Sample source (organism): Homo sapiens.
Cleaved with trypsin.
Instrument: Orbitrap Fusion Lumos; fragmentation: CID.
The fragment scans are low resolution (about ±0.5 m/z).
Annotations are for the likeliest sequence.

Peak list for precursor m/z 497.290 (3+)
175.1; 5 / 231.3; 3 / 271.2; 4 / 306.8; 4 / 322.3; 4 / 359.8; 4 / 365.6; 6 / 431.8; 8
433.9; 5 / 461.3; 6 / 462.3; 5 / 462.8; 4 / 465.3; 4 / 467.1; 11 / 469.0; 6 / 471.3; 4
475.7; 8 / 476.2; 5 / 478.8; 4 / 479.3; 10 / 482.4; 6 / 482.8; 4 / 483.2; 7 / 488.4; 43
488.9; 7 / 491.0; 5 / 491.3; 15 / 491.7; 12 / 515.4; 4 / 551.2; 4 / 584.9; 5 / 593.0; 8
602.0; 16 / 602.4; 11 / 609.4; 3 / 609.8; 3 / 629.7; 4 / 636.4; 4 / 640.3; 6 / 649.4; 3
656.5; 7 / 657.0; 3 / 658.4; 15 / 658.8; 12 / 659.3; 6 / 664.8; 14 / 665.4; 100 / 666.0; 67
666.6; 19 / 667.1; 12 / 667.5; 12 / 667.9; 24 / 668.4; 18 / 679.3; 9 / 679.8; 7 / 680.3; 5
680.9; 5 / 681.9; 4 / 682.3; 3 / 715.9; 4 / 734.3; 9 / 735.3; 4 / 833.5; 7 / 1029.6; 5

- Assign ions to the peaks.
  b8++ 602.0 | b9++ 658.4 | prec-H2O+++ 491.3 | y8++ 467.1 | y6 734.3 | y7 833.5 | b1 461.3 | y1 175.1 | y9 1029.6 | y6 isotope 735.3 | y9++ 515.4 | b6++ 471.3

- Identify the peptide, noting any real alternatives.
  {"[TMTpro]-RPVVGQC[Carbamidomethyl]TIR": "99%"}

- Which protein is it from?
  Dysferlin (DYSF, O75923), residues 1414 to 1423.